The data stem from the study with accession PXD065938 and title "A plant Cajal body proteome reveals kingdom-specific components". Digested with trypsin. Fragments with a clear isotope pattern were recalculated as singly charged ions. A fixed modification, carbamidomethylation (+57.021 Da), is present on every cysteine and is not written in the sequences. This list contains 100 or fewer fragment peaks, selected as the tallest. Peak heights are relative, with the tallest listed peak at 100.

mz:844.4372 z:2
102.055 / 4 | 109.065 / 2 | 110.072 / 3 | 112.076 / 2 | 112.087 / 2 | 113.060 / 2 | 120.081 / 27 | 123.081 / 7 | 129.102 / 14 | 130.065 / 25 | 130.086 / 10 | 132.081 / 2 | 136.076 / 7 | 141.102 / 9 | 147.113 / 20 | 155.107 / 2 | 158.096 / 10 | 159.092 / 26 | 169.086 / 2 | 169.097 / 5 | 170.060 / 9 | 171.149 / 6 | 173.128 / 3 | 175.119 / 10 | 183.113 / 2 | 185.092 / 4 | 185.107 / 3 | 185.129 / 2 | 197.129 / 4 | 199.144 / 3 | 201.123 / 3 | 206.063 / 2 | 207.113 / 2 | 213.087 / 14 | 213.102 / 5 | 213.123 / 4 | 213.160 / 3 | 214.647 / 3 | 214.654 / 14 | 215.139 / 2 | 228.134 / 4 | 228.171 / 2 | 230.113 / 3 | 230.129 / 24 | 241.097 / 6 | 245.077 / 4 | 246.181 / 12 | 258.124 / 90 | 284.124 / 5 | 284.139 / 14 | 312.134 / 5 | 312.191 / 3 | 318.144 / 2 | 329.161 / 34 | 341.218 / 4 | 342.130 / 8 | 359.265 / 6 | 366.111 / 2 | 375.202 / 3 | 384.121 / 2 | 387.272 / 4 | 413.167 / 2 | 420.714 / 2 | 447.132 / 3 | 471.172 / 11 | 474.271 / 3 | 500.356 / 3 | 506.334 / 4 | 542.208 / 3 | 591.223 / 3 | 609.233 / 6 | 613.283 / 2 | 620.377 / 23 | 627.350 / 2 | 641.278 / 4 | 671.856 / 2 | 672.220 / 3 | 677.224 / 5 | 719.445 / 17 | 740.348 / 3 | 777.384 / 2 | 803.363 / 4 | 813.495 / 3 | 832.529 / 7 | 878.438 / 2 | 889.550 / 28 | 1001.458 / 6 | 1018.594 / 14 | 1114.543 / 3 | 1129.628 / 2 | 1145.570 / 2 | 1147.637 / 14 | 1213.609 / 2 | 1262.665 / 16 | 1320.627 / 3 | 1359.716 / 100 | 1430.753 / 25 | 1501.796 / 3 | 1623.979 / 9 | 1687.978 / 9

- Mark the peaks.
  147.113 = y1, 246.181 = y2, 359.265 = y3, 506.334 = y4, 620.377 = y5, 719.445 = y6, 832.529 = y7, 889.550 = y8, 1018.594 = y9, 1147.637 = y10, 1262.665 = y11, 1359.716 = y12, 1430.753 = y13, 1501.796 = y14, 258.124 = b2, 329.161 = b3, 129.102 = y1-H2O, 130.086 = y1-NH3, 228.171 = y2-H2O, 1129.628 = y10-H2O, 230.129 = a2, 141.102 = int(AP-CO), 169.097 = int(AP), 185.092 = int(PD-CO), 213.087 = int(PD), 213.160 = int(LV), 245.077 = int(DE), 284.124 = int(APD), 342.130 = int(PDE), 375.202 = int(NFL), 413.167 = int(APDE), 471.172 = int(PDEE), 474.271 = int(LVNF), 641.278 = int(PDEEGL), 102.055 = imm E, 120.081 = imm F, 159.092 = imm W

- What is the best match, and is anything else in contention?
  WAAPDEEGLVNFLVK
Confidence in the match: very high
Alternatives: none